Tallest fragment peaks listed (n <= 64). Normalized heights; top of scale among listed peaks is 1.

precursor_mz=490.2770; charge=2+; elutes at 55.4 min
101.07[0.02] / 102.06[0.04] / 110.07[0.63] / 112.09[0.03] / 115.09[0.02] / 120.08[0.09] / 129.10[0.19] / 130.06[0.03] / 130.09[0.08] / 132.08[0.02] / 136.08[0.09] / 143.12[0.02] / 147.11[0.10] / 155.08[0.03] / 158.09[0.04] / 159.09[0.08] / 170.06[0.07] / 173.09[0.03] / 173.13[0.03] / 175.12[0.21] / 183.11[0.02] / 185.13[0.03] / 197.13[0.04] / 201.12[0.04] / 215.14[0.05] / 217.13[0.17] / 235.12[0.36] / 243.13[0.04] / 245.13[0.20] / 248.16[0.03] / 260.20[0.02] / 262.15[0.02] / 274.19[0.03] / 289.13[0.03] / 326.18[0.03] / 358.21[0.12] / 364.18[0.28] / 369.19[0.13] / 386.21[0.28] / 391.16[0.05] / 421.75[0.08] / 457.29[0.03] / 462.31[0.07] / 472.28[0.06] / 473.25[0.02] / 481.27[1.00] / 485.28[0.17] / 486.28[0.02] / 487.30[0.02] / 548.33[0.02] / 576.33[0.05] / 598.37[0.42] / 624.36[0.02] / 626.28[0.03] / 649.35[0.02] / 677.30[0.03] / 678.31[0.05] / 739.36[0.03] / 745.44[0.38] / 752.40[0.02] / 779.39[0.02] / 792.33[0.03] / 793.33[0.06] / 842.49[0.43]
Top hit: HPFIVPGGR [confident, 99%]
Molecular formula: C46H70N14O10
Monoisotopic mass: 978.5399 Da
Precursor error: -0.5 ppm
Intensity explained: 74%
Bonds covered: 6 of 8
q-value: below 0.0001
From protein: Trehalase (Treh, Q9JLT2)
Location: 157-165
What each peak is: y1 +R 175.12 | y4 +PGG 386.21 | y5 +V 485.28 | y6 +I 598.37 | y7 +F 745.44 | y8 +P 842.49 | y8^2 421.75 | b2 +HP 235.12 | y1-17 158.09 | y4-17 369.19 | b3-18 364.18 | b5-18 576.33 | prec-18^2 481.27 | int PG 155.08 | int VP 197.13 | int PF-28 217.13 | int PF 245.13 | int PFI 358.21 | imm. H 110.07 | imm. R-17 112.09 | imm. F 120.08

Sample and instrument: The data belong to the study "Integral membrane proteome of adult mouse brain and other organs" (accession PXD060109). The sample originates from Mus musculus. Sample details: genotype: wild type; material: kidney; extract: integral membrane fraction (carbonate-extracted); time: adult. Digestion: trypsin.